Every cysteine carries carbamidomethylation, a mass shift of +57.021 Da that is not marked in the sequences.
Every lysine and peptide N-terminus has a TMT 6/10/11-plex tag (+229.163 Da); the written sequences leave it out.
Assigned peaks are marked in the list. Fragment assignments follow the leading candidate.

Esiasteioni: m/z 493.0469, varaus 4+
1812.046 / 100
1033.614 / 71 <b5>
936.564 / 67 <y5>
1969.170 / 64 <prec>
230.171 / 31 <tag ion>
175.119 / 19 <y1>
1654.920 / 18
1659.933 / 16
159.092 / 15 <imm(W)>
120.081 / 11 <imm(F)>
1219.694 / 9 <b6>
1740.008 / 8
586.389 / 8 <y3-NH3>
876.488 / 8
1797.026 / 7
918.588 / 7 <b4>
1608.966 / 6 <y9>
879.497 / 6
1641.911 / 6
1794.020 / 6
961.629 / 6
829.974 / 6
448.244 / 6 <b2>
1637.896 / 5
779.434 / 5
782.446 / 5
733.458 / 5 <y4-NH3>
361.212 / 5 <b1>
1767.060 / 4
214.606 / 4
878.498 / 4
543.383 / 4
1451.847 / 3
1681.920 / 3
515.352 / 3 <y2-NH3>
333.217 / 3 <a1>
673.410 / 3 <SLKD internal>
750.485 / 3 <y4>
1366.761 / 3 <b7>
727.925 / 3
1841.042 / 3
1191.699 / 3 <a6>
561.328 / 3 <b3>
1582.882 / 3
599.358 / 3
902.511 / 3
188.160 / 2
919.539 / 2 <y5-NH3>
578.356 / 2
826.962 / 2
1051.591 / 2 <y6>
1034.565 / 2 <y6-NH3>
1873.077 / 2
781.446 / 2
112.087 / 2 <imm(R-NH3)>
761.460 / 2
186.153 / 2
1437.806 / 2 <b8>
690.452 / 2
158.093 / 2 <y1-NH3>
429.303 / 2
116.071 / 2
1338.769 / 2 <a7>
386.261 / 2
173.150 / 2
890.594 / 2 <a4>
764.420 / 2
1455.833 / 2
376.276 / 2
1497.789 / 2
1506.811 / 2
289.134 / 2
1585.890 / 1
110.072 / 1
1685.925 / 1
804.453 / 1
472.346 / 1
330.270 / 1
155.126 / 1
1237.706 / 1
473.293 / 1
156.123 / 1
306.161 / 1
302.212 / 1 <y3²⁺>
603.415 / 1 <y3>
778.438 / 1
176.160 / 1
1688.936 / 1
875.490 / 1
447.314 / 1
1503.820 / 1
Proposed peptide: MSLKDWFAKR
Confidence in the match: 99%
Formula: C83[13C]12H152N19[15N]3O20S | Theoretical neutral mass: 1968.1588 Da | Precursor mass error: -0.1 ppm | Intensity explained: 55% | Protein: Transcription elongation factor SPT5 (SUPT5H, O00267) | Location: 320-329 | Organism: Homo sapiens

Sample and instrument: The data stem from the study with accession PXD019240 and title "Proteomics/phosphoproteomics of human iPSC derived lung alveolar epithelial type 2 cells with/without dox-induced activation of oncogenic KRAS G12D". Organism of origin: Homo sapiens. Proteolytic enzyme: trypsin. Recorded on Q Exactive HF-X. The software merged each recognised isotope cluster into one peak at charge 1.